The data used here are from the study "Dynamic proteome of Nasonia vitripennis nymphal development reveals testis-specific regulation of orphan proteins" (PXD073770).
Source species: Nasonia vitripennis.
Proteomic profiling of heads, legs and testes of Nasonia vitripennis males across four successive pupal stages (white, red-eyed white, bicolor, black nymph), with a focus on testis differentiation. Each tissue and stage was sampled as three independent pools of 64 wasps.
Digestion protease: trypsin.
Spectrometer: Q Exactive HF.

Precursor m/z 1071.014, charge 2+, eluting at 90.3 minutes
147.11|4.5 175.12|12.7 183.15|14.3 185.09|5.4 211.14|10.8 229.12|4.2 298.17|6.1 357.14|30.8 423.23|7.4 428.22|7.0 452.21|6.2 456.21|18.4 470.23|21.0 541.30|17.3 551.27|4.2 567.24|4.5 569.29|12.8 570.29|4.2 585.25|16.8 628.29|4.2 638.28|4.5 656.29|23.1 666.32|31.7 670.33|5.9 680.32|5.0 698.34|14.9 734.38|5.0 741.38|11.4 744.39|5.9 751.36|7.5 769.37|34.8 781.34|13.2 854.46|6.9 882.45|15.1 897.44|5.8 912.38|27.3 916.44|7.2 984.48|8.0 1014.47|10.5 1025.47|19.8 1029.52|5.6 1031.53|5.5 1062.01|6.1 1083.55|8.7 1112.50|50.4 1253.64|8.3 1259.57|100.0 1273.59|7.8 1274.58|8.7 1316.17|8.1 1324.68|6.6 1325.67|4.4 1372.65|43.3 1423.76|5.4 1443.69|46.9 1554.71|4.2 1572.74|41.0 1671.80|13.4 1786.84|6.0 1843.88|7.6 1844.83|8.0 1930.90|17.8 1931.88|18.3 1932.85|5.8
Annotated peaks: 175.12 = y1 +R, 423.23 = y3 +FT, 666.32 = y5 +NE, 781.34 = y6 +D, 912.38 = y7 +M, 1025.47 = y8 +L, 1112.50 = y9 +S, 1259.57 = y10 +F, 1372.65 = y11 +I, 1443.69 = y12 +A, 1572.74 = y13 +E, 1671.80 = y14 +V, 1786.84 = y15 +D, 1930.90 = y17 +SG, 1014.47 = y18++ +P, 211.14 = b2 +LP, 298.17 = b3 +S, 470.23 = b5 +GD, 569.29 = b6 +V, 698.34 = b7 +E, 769.37 = b8 +A, 882.45 = b9 +I, 1029.52 = b10 +F, 1554.71 = y13-H2O, 452.21 = b5-H2O, 680.32 = b7-H2O, 751.36 = b8-H2O, 183.15 = a2, 541.30 = a6, 670.33 = a7, 741.38 = a8, 854.46 = a9, 1062.01 = parent-H2O++, 185.09 = internal PS, 229.12 = internal VE, 357.14 = internal PSGD, 456.21 = internal PSGDV, 585.25 = internal PSGDVE
Likeliest peptide: LPSGDVEAIFSLMDNEFTR, near certain, 99%
Share of listed intensity explained: 79%
Backbone bonds with an ion: 16 of 18
Neutral mass: 2140.013 Da
Order taken from the database: N15-E16, F17-T18